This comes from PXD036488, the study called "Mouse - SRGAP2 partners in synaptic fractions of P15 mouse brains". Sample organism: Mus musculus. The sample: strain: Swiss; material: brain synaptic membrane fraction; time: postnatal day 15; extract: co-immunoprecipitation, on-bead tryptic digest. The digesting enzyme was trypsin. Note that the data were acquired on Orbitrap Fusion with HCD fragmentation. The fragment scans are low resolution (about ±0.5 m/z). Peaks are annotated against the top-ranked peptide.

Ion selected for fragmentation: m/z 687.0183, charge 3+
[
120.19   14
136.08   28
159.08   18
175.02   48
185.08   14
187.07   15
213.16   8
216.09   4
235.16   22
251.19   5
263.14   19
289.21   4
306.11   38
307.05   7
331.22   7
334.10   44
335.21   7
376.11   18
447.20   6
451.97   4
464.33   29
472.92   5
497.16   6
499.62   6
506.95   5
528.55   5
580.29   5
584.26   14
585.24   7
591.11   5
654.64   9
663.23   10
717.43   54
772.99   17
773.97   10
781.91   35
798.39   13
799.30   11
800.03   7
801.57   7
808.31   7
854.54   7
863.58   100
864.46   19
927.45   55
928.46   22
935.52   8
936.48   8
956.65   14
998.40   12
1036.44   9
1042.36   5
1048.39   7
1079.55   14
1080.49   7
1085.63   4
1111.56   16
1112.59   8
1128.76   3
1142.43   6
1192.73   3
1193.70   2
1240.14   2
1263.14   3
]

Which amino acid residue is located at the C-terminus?
K, lysine.

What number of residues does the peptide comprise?
Length: 18 residues.

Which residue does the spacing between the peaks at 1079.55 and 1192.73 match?
Difference 113.18, in line with leucine or isoleucine (L/I) (residue mass 113.08).

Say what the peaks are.
y3 331.22, y5 584.26, y7 798.39, y8 935.52, y10 1079.55, y11 1192.73, y14 2+ 717.43, y15 2+ 781.91, y16 2+ 863.58, y17 2+ 956.65, b2 334.10, b3 497.16, y2-H2O 216.09, y15-H2O 2+ 772.99, y16-H2O 2+ 854.54, a2 306.11, immonium Y 136.08, immonium W 159.08, y5 13C 585.24, y10 13C 1080.49, y11 13C 1193.70

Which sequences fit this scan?
* FWYEGPSLGSHLTPRPSK (99%)

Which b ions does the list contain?
b2 and b3.

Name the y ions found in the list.
y3, y5, y7, y8, y10, y11, y14, y15, y16 and y17.

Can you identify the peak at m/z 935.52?
What appears at m/z 935.52 is y8, namely the last 8 residues (HLTPRPSK), charge 1+.